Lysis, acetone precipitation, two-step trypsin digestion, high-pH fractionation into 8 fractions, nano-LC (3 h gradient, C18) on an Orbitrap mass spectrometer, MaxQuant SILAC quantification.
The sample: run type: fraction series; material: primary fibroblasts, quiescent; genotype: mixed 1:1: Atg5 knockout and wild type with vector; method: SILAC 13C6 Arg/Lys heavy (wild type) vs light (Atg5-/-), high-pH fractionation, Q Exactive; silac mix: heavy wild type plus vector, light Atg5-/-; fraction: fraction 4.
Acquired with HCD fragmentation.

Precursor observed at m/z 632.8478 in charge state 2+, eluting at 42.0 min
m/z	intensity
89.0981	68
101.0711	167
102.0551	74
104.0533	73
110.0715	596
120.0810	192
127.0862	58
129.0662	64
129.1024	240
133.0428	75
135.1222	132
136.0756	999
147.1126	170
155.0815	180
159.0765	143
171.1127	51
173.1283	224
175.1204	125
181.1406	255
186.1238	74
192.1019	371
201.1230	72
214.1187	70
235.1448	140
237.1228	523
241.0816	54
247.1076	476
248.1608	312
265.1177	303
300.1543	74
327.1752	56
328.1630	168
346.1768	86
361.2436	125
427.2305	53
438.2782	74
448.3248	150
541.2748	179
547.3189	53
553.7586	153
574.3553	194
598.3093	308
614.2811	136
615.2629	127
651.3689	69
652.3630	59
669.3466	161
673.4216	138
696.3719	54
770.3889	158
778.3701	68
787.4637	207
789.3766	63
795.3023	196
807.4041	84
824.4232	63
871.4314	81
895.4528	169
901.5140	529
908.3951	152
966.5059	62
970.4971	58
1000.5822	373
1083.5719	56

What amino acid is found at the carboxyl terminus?
K, that is, lysine.

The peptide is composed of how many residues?
It contains 11 residues.

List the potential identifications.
{"YTVNNVNVITK": 0.99}

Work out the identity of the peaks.
129.1024 → y1-H2O
136.0756 → imm Y
147.1126 → y1
173.1283 → int(TV-CO)
186.1238 → int(VN-CO)
201.1230 → int(TV)
214.1187 → int(VN)
237.1228 → a2
247.1076 → b2-H2O
248.1608 → y2
265.1177 → b2
328.1630 → int(VNN)
346.1768 → b3-H2O
361.2436 → y3
427.2305 → int(VNNV)
574.3553 → y5
673.4216 → y6
787.4637 → y7
901.5140 → y8
1000.5822 → y9

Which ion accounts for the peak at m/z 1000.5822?
The peak at m/z 1000.5822 comes from y9, that is, the last 9 residues (VNNVNVITK), charge 1+.